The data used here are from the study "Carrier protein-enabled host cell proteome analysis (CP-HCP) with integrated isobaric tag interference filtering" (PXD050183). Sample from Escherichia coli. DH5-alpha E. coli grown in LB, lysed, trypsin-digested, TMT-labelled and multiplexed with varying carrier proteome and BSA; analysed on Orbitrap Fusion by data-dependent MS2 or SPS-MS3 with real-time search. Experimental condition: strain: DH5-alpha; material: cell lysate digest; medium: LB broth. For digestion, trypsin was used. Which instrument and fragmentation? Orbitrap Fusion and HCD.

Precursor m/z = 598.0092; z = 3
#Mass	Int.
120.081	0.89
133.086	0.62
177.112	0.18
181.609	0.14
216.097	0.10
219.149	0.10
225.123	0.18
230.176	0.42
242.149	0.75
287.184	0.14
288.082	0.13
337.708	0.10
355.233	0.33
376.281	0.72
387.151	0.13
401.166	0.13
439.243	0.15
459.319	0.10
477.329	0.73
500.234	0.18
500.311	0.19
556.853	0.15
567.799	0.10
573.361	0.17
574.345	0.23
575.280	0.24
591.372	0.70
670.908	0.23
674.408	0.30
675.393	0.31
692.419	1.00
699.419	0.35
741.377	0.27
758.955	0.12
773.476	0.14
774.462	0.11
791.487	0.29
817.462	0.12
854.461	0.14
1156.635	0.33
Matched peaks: 376.281: y1 +K(+229.16), 477.329: y2 +T, 591.372: y3 +N, 692.419: y4 +T, 791.487: y5 +V, 242.149: b2 +IQ, 355.233: b3 +L, 741.377: b7, 854.461: b8 +L, 459.319: y2-H2O, 573.361: y3-H2O, 574.345: y3-NH3, 287.184: y3-H2O++, 674.408: y4-H2O, 675.393: y4-NH3, 337.708: y4-H2O++, 773.476: y5-H2O, 774.462: y5-NH3, 225.123: b2-NH3, 216.097: int TN, 288.082: int GDD, 387.151: int VGDD, 401.166: int GDDL, 120.081: imm. F
Proposed peptide: IQLVGDDLFVTNTK(+229.16), 99%
PTMs: a TMT 6/10/11-plex tag on K14
Chemical formula: C78[13C]4H135N18[15N]O25
Calculated monoisotopic mass: 1790.9981 Da
Precursor mass error: +4.3 ppm
Intensity explained: 69%
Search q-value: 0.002
Source protein: Enolase (eno, P0A6Q1)
Neutral mass: 1791.006 Da